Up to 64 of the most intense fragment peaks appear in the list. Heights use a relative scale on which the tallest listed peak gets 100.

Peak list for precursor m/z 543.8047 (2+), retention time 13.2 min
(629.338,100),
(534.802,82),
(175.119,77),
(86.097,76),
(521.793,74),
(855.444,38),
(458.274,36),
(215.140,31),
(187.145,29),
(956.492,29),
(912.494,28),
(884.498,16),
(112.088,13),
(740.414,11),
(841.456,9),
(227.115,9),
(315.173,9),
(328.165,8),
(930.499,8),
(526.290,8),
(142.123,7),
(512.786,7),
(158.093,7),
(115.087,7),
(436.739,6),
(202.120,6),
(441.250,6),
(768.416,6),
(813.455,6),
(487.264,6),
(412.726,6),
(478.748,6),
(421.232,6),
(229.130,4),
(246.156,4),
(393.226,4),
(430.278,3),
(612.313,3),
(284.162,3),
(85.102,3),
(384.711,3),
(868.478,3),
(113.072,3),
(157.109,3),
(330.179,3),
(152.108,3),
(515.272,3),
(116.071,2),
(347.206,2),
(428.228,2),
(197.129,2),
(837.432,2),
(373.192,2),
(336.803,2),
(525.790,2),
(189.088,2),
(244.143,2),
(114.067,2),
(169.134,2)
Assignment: ITSRPGQTAR, firm
Modifications: none
Formula: C44H79N17O15
Share of listed intensity explained: 80%
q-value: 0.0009
What each peak is: immonium L/I 86.097 | immonium R-NH3 112.088 | y1-H2O 157.109 | y1-NH3 158.093 | y1 175.119 | a2 187.145 | TS internal 189.088 | b2-H2O 197.129 | b2 215.140 | y2-NH3 229.130 | SR internal 244.143 | y2 246.156 | b3-H2O 284.162 | y6²⁺ 315.173 | y3-NH3 330.179 | y3 347.206 | y7-NH3²⁺ 384.711 | y7²⁺ 393.226 | b8²⁺ 421.232 | y8-NH3²⁺ 428.228 | a4 430.278 | y8²⁺ 436.739 | b4-NH3 441.250 | b4 458.274 | y9-NH3²⁺ 478.748 | y9²⁺ 487.264 | p-H2O²⁺ 534.802 | y6-NH3 612.313 | y6 629.338 | b7 740.414 | y7-NH3 768.416 | a8 813.455 | b8 841.456 | y8-NH3 855.444 | a9 884.498 | b9 912.494 | y9-NH3 956.492

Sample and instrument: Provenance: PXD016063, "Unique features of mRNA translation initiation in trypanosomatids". Organisms in this study: Leishmania tarentolae and Trypanosoma cruzi strain CL Brener. The study determines the cryo-EM structure of the 43S pre-initiation complex from Trypanosoma cruzi and compares features with mammals. Mass spectrometry identified the protein composition of purified initiation complexes, including a kinetoplastid-specific DDX60-like helicase. Digestion of the proteins employed trypsin. Measurements were performed with Q Exactive as the instrument.